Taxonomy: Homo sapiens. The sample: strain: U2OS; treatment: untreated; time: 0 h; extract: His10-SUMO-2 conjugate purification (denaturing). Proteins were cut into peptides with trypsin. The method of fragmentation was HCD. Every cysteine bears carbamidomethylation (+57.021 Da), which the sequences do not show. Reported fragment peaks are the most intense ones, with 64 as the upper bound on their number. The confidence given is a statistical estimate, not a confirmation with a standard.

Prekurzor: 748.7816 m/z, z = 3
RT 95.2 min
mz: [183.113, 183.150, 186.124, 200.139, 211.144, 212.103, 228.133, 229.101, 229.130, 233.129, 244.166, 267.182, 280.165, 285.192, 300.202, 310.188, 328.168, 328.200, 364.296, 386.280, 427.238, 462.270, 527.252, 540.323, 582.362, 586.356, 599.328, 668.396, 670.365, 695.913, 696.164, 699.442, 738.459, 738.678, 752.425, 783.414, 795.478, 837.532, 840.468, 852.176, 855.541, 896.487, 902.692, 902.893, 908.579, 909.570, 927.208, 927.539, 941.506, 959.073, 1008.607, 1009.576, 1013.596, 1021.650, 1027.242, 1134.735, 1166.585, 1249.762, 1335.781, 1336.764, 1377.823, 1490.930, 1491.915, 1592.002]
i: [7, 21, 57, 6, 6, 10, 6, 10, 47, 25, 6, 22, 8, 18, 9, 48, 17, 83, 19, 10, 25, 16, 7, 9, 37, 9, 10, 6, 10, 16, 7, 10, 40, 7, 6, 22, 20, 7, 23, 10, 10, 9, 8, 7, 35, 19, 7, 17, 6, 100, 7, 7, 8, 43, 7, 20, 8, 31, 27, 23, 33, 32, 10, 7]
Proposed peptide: (carb)-GKVPMVVLQDILAVRPPQIK, secure
Formula: C102H178N28O26S; Error: +1.9 ppm; Share of listed intensity explained: 52%; Bond coverage: 10 of 19; From protein: Chromatin assembly factor 1 subunit A (CHAF1A, Q13111); Organism: Homo sapiens; Neutral mass: 2243.323 Da; Residues the ladder does not order: G1-K2, P4-L8, P16-K20
Fragment ions: b2-NH3 = 212.103, int(PM) = 229.101, b2 = 229.130, a3 = 300.202, b3-H2O = 310.188, int(VPM) = 328.168, b3 = 328.200, int(VPMV) = 427.238, int(PMVVL) = 540.323, y5 = 582.362, y6 = 738.459, y7 = 837.532, y8 = 908.579, y17²⁺ = 959.073, y18²⁺ = 1008.607, y9 = 1021.650, y10 = 1134.735, y11 = 1249.762, b12 = 1336.764, y12 = 1377.823